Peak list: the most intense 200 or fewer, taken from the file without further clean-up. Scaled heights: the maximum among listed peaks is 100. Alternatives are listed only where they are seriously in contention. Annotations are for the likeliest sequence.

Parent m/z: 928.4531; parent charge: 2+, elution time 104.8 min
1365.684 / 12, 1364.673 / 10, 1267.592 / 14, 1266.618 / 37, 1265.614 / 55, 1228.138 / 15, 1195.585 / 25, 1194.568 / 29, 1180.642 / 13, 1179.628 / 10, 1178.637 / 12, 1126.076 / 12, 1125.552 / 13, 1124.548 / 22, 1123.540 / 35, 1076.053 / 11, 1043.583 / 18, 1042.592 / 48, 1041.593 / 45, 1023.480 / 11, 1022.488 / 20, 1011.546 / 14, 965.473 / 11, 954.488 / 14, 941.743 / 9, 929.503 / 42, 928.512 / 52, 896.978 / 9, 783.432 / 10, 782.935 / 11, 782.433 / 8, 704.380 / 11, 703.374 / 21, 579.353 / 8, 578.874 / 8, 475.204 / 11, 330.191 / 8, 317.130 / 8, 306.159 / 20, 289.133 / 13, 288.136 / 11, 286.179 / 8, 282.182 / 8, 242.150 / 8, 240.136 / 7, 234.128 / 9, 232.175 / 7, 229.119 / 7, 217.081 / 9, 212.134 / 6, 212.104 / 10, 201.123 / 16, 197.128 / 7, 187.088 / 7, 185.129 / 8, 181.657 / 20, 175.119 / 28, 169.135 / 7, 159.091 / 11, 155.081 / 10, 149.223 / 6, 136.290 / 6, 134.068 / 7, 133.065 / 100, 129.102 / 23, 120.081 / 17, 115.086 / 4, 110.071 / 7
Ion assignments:
ion	m/z
y1	175.119
y6	703.374
y8	965.473
y9	1022.488
y10	1123.540
y11	1194.568
y12	1265.614
y13	1364.673
a2	306.159
int. VAA	242.150
F immonium	120.081
W immonium	159.091
y6 13C	704.380
y10 13C	1124.548
y10 13C2	1125.552
y12 13C	1266.618
y13 13C	1365.684
Top candidate: WFGTVAATGFDSLVNDR, 99%
Calculated monoisotopic mass: 1854.8901 Da
Precursor mass error: +0.9 ppm
Intensity explained: 32%
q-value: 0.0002
Protein: Diacylglycerol kinase (dagK, P9WP29)
Position in protein: 145-161
Protein's organism: Mycobacterium tuberculosis
Order not fixed by the main ion series: W1-T4, F10-D11, S12-D16

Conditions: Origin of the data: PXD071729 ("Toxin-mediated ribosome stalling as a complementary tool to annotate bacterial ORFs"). The sample analysed here came from Mycobacterium tuberculosis H37Rv. Proteins were digested with trypsin. MS used: Orbitrap Eclipse.